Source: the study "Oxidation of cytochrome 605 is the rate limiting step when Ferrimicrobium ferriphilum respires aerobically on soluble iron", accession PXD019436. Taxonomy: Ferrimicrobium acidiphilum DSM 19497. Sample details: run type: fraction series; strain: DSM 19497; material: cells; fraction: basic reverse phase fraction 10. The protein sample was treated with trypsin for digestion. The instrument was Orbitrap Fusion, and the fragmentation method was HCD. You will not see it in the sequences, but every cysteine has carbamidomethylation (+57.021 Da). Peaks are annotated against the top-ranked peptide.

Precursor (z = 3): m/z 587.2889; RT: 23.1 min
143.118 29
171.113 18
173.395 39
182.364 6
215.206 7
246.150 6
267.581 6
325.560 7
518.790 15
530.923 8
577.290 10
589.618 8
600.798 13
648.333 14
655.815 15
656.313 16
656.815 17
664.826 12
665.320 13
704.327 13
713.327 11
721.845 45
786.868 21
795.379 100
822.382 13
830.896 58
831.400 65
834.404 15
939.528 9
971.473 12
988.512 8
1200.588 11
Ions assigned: 577.290 [y6] | 648.333 [y7] | 834.404 [y8] | 971.473 [y9] | 1200.588 [y11] | 600.798 [y11 2+] | 664.826 [y12 2+] | 721.845 [y13 2+] | 795.379 [y14 2+] | 830.896 [y15 2+] | 171.113 [b2] | 655.815 [y12-H2O 2+] | 656.313 [y12-NH3 2+] | 713.327 [y13-NH3 2+] | 786.868 [y14-NH3 2+] | 822.382 [y15-NH3 2+] | 143.118 [a2] | 656.815 [y12-NH3 2+ isotope] | 831.400 [y15 2+ isotope]
Call: VAFNQTQHWATTNGGK, 99%
Modifications: none
Calculated mass: 1758.8438 Da
Share of listed intensity explained: 77%
Protein match: Ycf48-like protein (hcf1363, A0A0D8FRF0)
Protein's organism: Ferrimicrobium acidiphilum
Precursor neutral mass: 1758.845 Da
Stretches of unproven order: T6-Q7, T11-K16